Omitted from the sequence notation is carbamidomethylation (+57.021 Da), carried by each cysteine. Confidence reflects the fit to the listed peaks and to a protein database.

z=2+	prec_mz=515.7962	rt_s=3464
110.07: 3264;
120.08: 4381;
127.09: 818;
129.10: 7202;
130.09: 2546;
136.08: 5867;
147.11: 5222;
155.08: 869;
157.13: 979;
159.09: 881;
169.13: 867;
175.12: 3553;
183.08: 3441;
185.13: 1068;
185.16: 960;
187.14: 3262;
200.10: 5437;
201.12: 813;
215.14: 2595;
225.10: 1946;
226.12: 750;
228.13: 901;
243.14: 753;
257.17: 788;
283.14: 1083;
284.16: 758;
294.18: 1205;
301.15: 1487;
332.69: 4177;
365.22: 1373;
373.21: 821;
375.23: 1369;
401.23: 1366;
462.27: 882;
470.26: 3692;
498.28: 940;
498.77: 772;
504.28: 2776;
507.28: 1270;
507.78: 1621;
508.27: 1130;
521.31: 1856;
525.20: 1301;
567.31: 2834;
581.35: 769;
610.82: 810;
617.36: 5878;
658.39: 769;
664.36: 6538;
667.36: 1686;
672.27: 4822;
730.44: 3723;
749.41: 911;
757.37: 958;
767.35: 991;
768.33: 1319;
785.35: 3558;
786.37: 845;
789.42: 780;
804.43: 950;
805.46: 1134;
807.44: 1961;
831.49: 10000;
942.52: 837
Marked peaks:
175.12	y1
183.08	b2-NH3
200.10	b2
283.14	b3-H2O
301.15	b3
375.23	y3
504.28	y4
507.28	p-NH3++
617.36	y5
730.44	y6
831.49	y7
942.52	y8-NH3
Rank 1: AQTLLETVR - confident
Modifications: none
Molecular formula: C44H79N13O15
Error: -3.9 ppm
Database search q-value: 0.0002
Precursor neutral mass: 1029.578 Da

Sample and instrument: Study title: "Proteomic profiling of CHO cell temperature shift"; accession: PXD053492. Organism: Cricetulus griseus. Sample conditions: strain: CHO-K1 (monoclonal antibody producing); material: cells; medium: SFM-II; treatment: temperature shift to 31 °C. Cleaved with trypsin. MS2 spectra: HCD, acquired on Orbitrap Eclipse.